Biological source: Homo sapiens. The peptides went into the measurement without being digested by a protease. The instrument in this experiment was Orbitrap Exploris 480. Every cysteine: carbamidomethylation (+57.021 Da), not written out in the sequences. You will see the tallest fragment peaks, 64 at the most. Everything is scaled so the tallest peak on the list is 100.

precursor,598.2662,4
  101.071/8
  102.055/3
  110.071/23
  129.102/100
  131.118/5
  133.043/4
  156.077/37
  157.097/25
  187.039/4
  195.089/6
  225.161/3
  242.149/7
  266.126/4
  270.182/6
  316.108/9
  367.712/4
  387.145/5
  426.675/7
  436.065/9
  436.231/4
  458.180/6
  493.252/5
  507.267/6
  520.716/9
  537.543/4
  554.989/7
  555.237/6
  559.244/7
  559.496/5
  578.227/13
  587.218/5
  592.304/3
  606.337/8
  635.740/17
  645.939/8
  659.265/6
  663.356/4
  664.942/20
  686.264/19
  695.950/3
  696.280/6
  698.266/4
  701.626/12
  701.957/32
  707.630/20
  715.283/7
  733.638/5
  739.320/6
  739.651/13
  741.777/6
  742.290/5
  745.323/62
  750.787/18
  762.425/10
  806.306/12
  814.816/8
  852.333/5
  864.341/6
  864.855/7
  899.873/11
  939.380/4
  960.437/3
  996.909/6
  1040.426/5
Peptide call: GVLQGHAVQETDDTSHQEAACH
ID confidence: near certain
Lower-ranked matches: none
Mods: only the fixed ones | Formula: C96H148N32O38S | Intensity explained: 77% | Bonds covered: 20 of 21 | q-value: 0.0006 | From protein: Alpha-1-antiproteinase (SERPINA1, P34955) | Residues the ladder does not order: G1-V2
Peak labels: a2+ 129.102 | y20+++ 745.323 | y1+ 156.077 | b2+ 157.097 | imm. H 110.071 | y19+++ 707.630 | y18+++ 664.942 | y12++ 686.264 | y13++ 750.787 | y11++ 635.740 | y10++ 578.227 | y14-NH3++ 806.306 | y16++ 899.873 | b8+ 762.425 | y2+ 316.108 | y9++ 520.716 | y14++ 814.816 | imm. Q 101.071 | y17+++ 645.939 | int LQ 242.149 | y20++++ 559.244 | y7++ 426.675 | y6+ 715.283 | y4+ 458.180 | b3+ 270.182 | y13-H2O++ 741.777 | y15++ 864.341 | y18++ 996.909 | int GH 195.089 | y5+ 587.218 | y7+ 852.333 | y9+ 1040.426 | y20++++ iso1 559.496 | y3+ 387.145 | y8+ 939.380 | y6-NH3+ 698.266 | imm. C(cam) 133.043 | int HQ 266.126 | b7+ 663.356 | int LQGH 436.231 | imm. E 102.055